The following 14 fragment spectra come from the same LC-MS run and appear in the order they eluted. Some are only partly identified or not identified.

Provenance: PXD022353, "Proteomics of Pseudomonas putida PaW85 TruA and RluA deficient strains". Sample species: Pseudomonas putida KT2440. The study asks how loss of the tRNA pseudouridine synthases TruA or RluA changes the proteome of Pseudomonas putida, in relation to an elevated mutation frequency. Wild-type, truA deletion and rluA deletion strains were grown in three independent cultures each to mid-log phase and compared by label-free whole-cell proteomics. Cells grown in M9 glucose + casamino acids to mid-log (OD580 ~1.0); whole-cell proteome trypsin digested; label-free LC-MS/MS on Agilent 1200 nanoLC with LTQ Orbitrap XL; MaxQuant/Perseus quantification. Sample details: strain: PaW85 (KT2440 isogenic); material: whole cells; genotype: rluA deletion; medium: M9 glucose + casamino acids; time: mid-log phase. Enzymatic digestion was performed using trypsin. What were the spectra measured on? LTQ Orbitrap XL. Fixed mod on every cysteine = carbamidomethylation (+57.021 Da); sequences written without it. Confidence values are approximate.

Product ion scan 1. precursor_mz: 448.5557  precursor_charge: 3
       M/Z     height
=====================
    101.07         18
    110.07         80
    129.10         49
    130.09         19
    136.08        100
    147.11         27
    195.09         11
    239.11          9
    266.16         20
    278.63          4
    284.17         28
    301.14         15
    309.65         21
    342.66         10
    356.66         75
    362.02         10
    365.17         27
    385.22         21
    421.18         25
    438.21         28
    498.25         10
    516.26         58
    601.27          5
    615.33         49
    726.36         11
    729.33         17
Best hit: KGHDYQVMTHK
Confidence in the match: near certain, 99%
Molecular formula: C58H90N18O17S | Monoisotopic mass: 1342.6452 Da | Matched intensity: 94%
Fragment annotation: [(101.07, "Q immonium"), (110.07, "H immonium"), (129.10, "y1-H2O"), (130.09, "y1-NH3"), (136.08, "Y immonium"), (147.11, "y1"), (195.09, "internal GH"), (239.11, "internal TH"), (266.16, "y2-H2O"), (284.17, "y2"), (301.14, "b5^2"), (356.66, "b6-NH3^2"), (365.17, "b6^2"), (385.22, "y3"), (421.18, "b4-NH3"), (438.21, "b4"), (498.25, "y4-H2O"), (516.26, "y4"), (601.27, "b5"), (615.33, "y5"), (726.36, "y6-NH3"), (729.33, "b6")]

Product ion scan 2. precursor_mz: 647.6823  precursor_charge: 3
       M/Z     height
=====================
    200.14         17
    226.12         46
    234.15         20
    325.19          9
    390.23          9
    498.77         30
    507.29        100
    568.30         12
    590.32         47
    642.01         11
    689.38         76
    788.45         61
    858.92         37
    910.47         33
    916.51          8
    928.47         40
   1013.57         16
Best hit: EAKEKVDGAPQVVAEGVSK
Confidence in the match: very likely, 90%
Molecular formula: C83H141N23O30 | Monoisotopic mass: 1940.0215 Da | Matched intensity: 91%
Fragment annotation: [(200.14, "internal AK"), (226.12, "internal PQ"), (234.15, "y2"), (325.19, "internal PQV"), (390.23, "y4"), (498.77, "y10-NH3^2"), (507.29, "y10^2"), (590.32, "y6"), (642.01, "precursor-NH3^3"), (689.38, "y7"), (788.45, "y8"), (910.47, "b9-H2O"), (916.51, "y9"), (928.47, "b9"), (1013.57, "y10")]

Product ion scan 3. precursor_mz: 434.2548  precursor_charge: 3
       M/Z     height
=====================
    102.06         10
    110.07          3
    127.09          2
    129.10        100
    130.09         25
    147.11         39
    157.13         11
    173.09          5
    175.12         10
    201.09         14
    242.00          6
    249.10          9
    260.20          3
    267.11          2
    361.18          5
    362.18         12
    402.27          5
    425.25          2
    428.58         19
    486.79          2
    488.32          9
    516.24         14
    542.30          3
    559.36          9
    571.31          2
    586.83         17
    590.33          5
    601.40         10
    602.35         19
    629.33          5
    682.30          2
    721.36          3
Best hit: KAELEKAEAALK
Confidence in the match: near certain, 99%
Molecular formula: C57H101N15O19 | Monoisotopic mass: 1299.7398 Da | Matched intensity: 64%
Fragment annotation: [(102.06, "E immonium"), (129.10, "y1-H2O"), (130.09, "y1-NH3"), (147.11, "y1"), (260.20, "y2"), (402.27, "y4"), (425.25, "b4-NH3"), (428.58, "precursor-NH3^3"), (486.79, "y9^2"), (542.30, "y10-H2O^2"), (571.31, "b5"), (586.83, "y11^2"), (602.35, "y6")]

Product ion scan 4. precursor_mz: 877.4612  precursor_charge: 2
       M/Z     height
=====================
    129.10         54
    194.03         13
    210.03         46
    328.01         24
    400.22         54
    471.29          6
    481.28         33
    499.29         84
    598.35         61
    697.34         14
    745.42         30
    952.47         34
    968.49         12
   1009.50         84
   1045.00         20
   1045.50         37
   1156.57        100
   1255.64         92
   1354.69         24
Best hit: VGDKVVFGPYSGSNTVK
Confidence in the match: very likely, 90%
Molecular formula: C79H124N20O25 | Monoisotopic mass: 1752.9046 Da | Matched intensity: 80%
Fragment annotation: [(129.10, "a2"), (400.22, "b4"), (471.29, "a5"), (481.28, "b5-H2O"), (499.29, "b5"), (598.35, "b6"), (745.42, "b7"), (952.47, "y9"), (1009.50, "y10"), (1156.57, "y11"), (1255.64, "y12"), (1354.69, "y13")]

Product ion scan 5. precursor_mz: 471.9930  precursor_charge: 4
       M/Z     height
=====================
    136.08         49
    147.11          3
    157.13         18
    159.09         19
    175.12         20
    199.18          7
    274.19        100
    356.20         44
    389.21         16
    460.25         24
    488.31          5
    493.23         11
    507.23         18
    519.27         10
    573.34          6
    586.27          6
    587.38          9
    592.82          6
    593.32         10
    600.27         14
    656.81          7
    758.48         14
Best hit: RAQYQNDHWLLADVR
Confidence in the match: near certain, 99%
Molecular formula: C83H125N27O24 | Monoisotopic mass: 1883.9391 Da | Matched intensity: 79%
Fragment annotation: [(136.08, "Y immonium"), (159.09, "W immonium"), (175.12, "y1"), (274.19, "y2"), (356.20, "b3"), (389.21, "y3"), (460.25, "y4"), (507.23, "b8^2"), (519.27, "b4"), (573.34, "y5"), (600.27, "b9^2"), (656.81, "b10^2")]

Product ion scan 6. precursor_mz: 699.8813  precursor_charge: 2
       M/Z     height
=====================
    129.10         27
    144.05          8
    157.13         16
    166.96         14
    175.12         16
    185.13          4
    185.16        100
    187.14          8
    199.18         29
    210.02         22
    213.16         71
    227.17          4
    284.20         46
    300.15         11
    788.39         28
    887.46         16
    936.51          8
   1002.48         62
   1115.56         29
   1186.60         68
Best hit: VIAIDVNEEQLR
Confidence in the match: near certain, 99%
Molecular formula: C60H103N17O21 | Monoisotopic mass: 1397.7514 Da | Matched intensity: 79%
Fragment annotation: [(157.13, "internal IA-CO"), (175.12, "y1"), (185.13, "internal IA"), (185.16, "a2"), (213.16, "b2"), (284.20, "b3"), (300.15, "internal AID"), (788.39, "y6"), (887.46, "y7"), (1002.48, "y8"), (1115.56, "y9"), (1186.60, "y10")]

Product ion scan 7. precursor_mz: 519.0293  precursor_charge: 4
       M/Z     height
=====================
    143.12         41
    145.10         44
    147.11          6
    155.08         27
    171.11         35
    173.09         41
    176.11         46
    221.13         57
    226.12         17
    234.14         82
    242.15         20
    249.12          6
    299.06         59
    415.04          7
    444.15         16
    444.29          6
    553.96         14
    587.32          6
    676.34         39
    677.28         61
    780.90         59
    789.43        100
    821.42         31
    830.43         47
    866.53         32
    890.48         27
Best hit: ATAAVVAELKNLSKPCADSK
Confidence in the match: very likely, 90%
Molecular formula: C88H153N25O30S | Monoisotopic mass: 2072.0936 Da | Matched intensity: 55%
Fragment annotation: [(143.12, "internal AV-CO"), (145.10, "a2"), (147.11, "y1"), (155.08, "b2-H2O"), (171.11, "internal AV"), (173.09, "b2"), (226.12, "b3-H2O"), (234.14, "y2"), (242.15, "internal AAV"), (444.15, "internal PCAD"), (553.96, "y15^3"), (677.28, "y6"), (780.90, "y14^2"), (830.43, "y15^2")]

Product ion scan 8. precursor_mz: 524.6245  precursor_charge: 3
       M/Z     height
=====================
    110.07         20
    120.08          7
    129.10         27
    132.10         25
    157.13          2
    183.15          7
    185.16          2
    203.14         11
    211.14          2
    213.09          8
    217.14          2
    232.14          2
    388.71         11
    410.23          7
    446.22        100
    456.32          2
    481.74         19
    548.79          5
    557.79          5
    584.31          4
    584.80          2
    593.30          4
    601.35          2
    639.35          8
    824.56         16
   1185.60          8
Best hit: VMRPSQTLNSAIAAL
Confidence in the match: very likely, 90%
Molecular formula: C67H118N20O21S | Monoisotopic mass: 1570.8501 Da | Matched intensity: 21%
Fragment annotation: [(132.10, "y1"), (203.14, "y2"), (548.79, "b10-H2O^2"), (557.79, "b10^2"), (584.31, "b11-H2O^2"), (584.80, "b11-NH3^2"), (593.30, "b11^2"), (1185.60, "b11")]

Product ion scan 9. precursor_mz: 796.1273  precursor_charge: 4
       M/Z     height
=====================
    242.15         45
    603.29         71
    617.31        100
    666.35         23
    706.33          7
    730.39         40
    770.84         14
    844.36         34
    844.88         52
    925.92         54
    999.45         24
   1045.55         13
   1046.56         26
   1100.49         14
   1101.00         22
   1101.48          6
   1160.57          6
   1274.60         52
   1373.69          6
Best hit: LQTQMQSDKNIYDGWVNDSDLIGTHFR
Confidence in the match: very likely, 90%
Molecular formula: C138H209N39O46S | Monoisotopic mass: 3180.4935 Da | Matched intensity: 43%
Fragment annotation: [(242.15, "b2"), (617.31, "y5"), (730.39, "y6"), (1045.55, "y9"), (1160.57, "y10"), (1274.60, "y11"), (1373.69, "y12")]

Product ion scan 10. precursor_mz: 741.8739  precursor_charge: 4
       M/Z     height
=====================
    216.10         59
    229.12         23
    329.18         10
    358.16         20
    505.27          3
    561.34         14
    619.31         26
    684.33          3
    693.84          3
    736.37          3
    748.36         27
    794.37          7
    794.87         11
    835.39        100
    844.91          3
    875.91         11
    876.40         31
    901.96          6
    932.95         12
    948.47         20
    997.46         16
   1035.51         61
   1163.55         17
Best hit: SQLGAVQNRFDSTVANLQSISENSTAAR
Confidence in the match: very likely, 90%
Molecular formula: C122H202N40O46 | Monoisotopic mass: 2963.4697 Da | Matched intensity: 67%
Fragment annotation: [(216.10, "b2"), (329.18, "b3"), (505.27, "y5"), (619.31, "y6"), (693.84, "b13-H2O^2"), (748.36, "y7"), (835.39, "y8"), (948.47, "y9"), (1035.51, "y10"), (1163.55, "y11")]

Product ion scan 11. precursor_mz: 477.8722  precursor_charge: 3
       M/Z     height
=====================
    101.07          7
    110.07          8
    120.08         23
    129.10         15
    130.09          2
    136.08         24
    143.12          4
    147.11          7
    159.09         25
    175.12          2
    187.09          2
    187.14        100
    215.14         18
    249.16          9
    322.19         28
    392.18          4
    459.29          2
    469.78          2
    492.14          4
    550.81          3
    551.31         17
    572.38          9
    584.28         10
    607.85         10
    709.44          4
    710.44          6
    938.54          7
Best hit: TCDDVAWFDFR
Confidence in the match: very likely, 90%
Molecular formula: C64H86N16O20S | Monoisotopic mass: 1430.5925 Da | Matched intensity: 26%
Fragment annotation: [(120.08, "F immonium"), (159.09, "W immonium"), (175.12, "y1"), (322.19, "y2"), (492.14, "b4"), (584.28, "y4")]

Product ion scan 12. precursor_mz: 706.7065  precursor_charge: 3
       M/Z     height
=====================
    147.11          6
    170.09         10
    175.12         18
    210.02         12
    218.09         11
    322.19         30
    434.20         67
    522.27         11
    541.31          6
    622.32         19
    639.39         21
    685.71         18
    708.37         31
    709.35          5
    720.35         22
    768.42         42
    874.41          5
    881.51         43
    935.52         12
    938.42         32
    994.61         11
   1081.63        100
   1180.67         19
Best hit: KAMFQNM(ox)AVSLIEHELIK
Confidence in the match: likely, 75%
Next best: KAM(ox)FQNMAVSLIEHELIK - long shot, 20%
Same sequence; the site is what is uncertain.
Fragment annotation, taking the likeliest candidate: [(147.11, "y1"), (434.20, "b7^2"), (541.31, "y9^2"), (639.39, "y5"), (720.35, "b6"), (768.42, "y6"), (881.51, "y7"), (938.42, "b8"), (994.61, "y8"), (1081.63, "y9"), (1180.67, "y10")]

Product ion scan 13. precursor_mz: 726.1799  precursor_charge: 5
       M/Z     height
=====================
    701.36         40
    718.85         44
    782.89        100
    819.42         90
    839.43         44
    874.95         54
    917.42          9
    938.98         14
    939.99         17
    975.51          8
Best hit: IKDLPADKQAEIEADIQALYAERPALAMVNSDK
Confidence in the match: toss-up, 60%
Fragment annotation: [(701.36, "y13^2"), (782.89, "y14^2"), (819.42, "b15^2"), (839.43, "y15^2"), (874.95, "y16^2"), (938.98, "y17^2"), (939.99, "b17^2"), (975.51, "b18^2")]

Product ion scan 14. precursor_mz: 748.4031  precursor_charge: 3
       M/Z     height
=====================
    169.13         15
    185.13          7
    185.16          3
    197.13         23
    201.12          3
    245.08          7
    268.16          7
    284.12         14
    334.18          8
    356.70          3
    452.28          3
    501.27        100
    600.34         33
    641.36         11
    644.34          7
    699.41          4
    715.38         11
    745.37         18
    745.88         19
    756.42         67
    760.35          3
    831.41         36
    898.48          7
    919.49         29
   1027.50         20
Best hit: LAPVAPLYAADELYGVVPADAK
Confidence in the match: very likely, 90%
Molecular formula: C105H163N23O31 | Monoisotopic mass: 2242.1885 Da | Matched intensity: 71%
Fragment annotation: [(169.13, "internal PV-CO"), (185.13, "b2"), (197.13, "internal PV"), (201.12, "y2-NH3"), (245.08, "internal DE"), (268.16, "internal APV"), (284.12, "internal PAD"), (334.18, "internal LYG"), (452.28, "b5"), (501.27, "y5"), (600.34, "y6"), (641.36, "internal PVAPLY"), (756.42, "y8"), (919.49, "y9")]